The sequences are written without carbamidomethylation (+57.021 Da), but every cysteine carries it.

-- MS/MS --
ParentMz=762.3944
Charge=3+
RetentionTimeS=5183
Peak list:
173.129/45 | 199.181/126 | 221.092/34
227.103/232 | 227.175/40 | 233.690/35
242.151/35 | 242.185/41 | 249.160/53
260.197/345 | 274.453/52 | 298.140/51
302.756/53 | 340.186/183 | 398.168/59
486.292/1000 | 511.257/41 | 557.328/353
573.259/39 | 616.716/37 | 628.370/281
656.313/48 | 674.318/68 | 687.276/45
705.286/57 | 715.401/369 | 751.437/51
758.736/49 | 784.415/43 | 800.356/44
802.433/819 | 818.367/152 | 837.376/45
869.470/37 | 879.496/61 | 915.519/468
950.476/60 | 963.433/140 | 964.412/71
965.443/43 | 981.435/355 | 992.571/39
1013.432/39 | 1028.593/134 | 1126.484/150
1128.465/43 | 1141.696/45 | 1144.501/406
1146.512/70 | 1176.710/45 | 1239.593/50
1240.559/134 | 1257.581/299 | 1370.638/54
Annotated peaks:
ion	m/z
y2 +LK	260.197
y4 +PE	486.292
y5 +A	557.328
y6 +A	628.370
y7 +S	715.401
y8 +S	802.433
y9 +L	915.519
y10 +I	1028.593
y11 +L	1141.696
b2 +YG	221.092
b7	705.286
b8 +L	818.367
b9 +Y	981.435
b10 +Y	1144.501
b11 +L	1257.581
y2-18	242.185
y8-18	784.415
b7-18	687.276
b8-18	800.356
b9-18	963.433
b9-17	964.412
b10-18	1126.484
b11-17	1240.559
int. LI-28	199.181
int. PE	227.103
int. LI	227.175
int. APE	298.140
int. PEL	340.186
int. PAND	398.168
int. PANDLY	674.318
Rank 1: YGSPANDLYYLILSSAAPELK, probability 99%
Calculated mass: 2284.1627 Da
Precursor error: -0.6 ppm
Backbone bonds with an ion: 13 of 20
Neutral mass: 2284.161 Da
Order not shown by the fragments: Y1-G2, S3-D7, P18-E19, L20-K21

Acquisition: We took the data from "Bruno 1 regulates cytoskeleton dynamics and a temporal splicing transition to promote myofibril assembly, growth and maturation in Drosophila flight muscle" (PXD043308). Organism(s): Drosophila melanogaster. Conditions of this sample: material: flight muscle. Peptides were produced with trypsin as the protease. Spectra were recorded on Q Exactive HF using HCD fragmentation.